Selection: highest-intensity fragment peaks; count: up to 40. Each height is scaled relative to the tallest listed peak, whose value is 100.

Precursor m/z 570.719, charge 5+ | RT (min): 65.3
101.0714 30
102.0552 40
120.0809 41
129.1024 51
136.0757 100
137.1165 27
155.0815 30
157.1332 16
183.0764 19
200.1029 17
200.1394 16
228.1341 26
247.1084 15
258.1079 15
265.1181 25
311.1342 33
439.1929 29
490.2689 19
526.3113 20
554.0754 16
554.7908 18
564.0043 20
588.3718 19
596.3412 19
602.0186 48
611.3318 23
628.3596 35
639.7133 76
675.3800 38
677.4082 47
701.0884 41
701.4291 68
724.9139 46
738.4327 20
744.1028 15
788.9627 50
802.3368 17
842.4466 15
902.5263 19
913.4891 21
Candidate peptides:
#1 QAQEYEALLNIKVKLEAEIATYRR, probability 99%
Chemical formula: C127H209N35O39
Theoretical neutral mass: 2848.5447 Da
Bonds covered: 13 of 23
Source protein: Keratin, type I cytoskeletal 18 (KRT18, P05783)
Protein positions: 359-382
Protein's organism: Homo sapiens
Residues whose order the peaks leave open: Q1-A2, Q3-Y5, A17-R24
Peak annotations:
490.2689,y8++
554.7908,y9++
611.3318,y10++
675.3800,y11++
724.9139,y12++
788.9627,y13++
526.3113,y13+++
564.0043,y14+++
902.5263,y15++
602.0186,y15+++
639.7133,y16+++
677.4082,y17+++
701.0884,y18+++
744.1028,y19+++
200.1029,b2+
183.0764,b2-NH3+
311.1342,b3-NH3+
439.1929,b4-H2O+
802.3368,b7-H2O+
101.0714,a1+
200.1394,internal-LN-CO
228.1341,internal-LN
247.1084,internal-TY-H2O
258.1079,internal-QE
265.1181,internal-TY
102.0552,E immonium
136.0757,Y immonium
701.4291,y18+++ isotope

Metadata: In terms of species, the sample is from Homo sapiens. Sample conditions: strain: MCF-7; material: cell lysate; method: SILAC, Q Exactive; silac pair: MCF-7 vs MCF-7 control. Protease used: trypsin. Spectra were acquired by HCD fragmentation.